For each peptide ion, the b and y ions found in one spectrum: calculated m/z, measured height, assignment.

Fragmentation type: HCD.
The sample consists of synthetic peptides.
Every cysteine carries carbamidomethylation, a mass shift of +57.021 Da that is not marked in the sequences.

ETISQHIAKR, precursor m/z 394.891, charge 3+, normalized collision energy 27
175.119 (50) y_1
231.098 (10) b_2
303.214 (20) y_2
312.701 (180) y_5^2
374.251 (100) y_3
376.730 (40) y_6^2
420.246 (1000) y_7^2
476.788 (280) y_8^2
487.335 (110) y_4
527.312 (50) y_9^2
624.394 (120) y_5
839.485 (20) y_7

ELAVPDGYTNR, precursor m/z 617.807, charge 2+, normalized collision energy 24
243.134 (90) b_2
314.171 (330) b_3
411.691 (150) y_7^2
413.239 (120) b_4
461.225 (40) y_8^2
610.294 (50) y_5
725.321 (20) y_6
822.374 (1000) y_7
921.442 (60) y_8
992.480 (90) y_9

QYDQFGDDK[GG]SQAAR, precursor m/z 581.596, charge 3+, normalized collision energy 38
175.119 (240) y_1
246.156 (150) y_2
292.129 (20) b_2
317.193 (310) y_3
387.714 (20) y_6^2
407.156 (110) b_3
445.252 (340) y_4
502.741 (60) y_8^2
531.252 (30) y_9^2
532.284 (1000) y_5
535.215 (10) b_4
774.422 (140) y_6
889.449 (110) y_7
969.358 (20) b_8
1004.476 (110) y_8
1061.497 (180) y_9
1208.565 (70) y_10